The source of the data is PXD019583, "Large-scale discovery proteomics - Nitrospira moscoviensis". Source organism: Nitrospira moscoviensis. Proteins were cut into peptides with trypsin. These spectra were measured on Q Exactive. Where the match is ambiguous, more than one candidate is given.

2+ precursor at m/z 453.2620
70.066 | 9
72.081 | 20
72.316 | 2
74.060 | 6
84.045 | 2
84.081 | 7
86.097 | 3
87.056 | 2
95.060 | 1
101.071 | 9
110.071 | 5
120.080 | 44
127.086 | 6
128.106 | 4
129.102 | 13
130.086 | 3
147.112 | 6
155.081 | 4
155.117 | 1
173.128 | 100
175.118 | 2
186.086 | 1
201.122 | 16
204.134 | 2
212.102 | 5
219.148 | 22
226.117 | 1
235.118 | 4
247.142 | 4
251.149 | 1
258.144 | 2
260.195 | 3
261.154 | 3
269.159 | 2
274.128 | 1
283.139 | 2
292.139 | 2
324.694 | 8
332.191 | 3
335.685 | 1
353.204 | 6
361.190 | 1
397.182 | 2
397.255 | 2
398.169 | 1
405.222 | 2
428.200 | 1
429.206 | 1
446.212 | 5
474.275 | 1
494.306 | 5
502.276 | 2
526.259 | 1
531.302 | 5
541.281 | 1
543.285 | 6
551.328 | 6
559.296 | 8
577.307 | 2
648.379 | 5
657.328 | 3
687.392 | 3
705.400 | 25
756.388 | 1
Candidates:
1. TVGPGPHLK, probability 99%
Theoretical neutral mass: 904.5131 Da
Error: -4.0 ppm
Intensity explained: 64%
Backbone bonds with an ion: 7 of 8
Protein match: Protein HflK (hflK, A0A0K2GI56)
Protein positions: 72-80
Taxon: Nitrospira moscoviensis
Measured neutral mass: 904.509 Da
Assigned peaks: 70.066: imm(P) | 72.081: imm(V) | 74.060: a1 | 84.081: imm(K-NH3) | 86.097: imm(L/I) | 110.071: imm(H) | 127.086: int(GP-CO) | 129.102: y1-H2O | 130.086: y1-NH3 | 147.112: y1 | 155.081: int(GP) | 173.128: a2 | 201.122: b2 | 212.102: int(GPG) | 235.118: int(PH) | 251.149: int(HL) | 258.144: b3 | 260.195: y2 | 292.139: int(GPH) | 324.694: y6 2+ | 353.204: y7 2+ | 397.255: y3 | 405.222: int(GPHL) | 494.306: y4 | 502.276: int(PGPHL) | 551.328: y5 | 648.379: y6 | 705.400: y7